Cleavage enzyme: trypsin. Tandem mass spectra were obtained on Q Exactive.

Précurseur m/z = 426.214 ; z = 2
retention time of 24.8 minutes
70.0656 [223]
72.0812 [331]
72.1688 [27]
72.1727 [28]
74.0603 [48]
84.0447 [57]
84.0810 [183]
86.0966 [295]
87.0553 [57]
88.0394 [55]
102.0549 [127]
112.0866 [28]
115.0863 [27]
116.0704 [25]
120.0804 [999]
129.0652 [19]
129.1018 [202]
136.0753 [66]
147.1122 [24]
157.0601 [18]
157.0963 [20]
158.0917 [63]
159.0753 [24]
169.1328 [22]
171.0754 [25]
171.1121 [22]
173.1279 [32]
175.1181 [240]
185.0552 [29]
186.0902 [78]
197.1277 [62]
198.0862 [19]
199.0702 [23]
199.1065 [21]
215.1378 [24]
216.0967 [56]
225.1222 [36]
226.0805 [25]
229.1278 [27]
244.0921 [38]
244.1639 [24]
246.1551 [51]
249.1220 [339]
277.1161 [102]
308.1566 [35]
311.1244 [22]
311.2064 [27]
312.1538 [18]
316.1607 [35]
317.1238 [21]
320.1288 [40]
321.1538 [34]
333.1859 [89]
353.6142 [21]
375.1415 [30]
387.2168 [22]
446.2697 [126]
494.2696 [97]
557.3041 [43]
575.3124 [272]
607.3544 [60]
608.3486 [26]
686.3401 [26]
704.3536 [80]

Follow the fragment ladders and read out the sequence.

A neutral mass of 850.413 Da follows from the precursor at m/z 426.214 with charge 2+.

The y ladder begins at 19.018 (water plus a proton) and is read from the C-terminus:
y1 175.1181: +156.1003 = R
y2 246.1551: +71.0370 = A
y3 333.1859: +87.0308 = S
y4 446.2697: +113.0838 = L/I
y5 575.3124: +129.0427 = E
y6 704.3536: +129.0412 = E
What is left from the last y ion to MH+: 147.07 = F

The peptide matched here is FEELSAR; its mass is calculated as 850.418 Da. These steps cannot tell L from I.

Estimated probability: 99%
Assigned peaks: {"84.0447": "Imm-E-H2O", "86.0966": "Imm-L/I", "102.0549": "Imm-E", "112.0866": "Imm-R-NH3", "120.0804": "Imm-F", "158.0917": "y1-NH3", "159.0753": "internal SA", "175.1181": "y1", "229.1278": "y2-NH3", "246.1551": "y2", "249.1220": "a2", "277.1161": "b2", "316.1607": "y3-NH3", "333.1859": "y3", "446.2697": "y4", "557.3041": "y5-H2O", "575.3124": "y5", "686.3401": "y6-H2O", "704.3536": "y6"}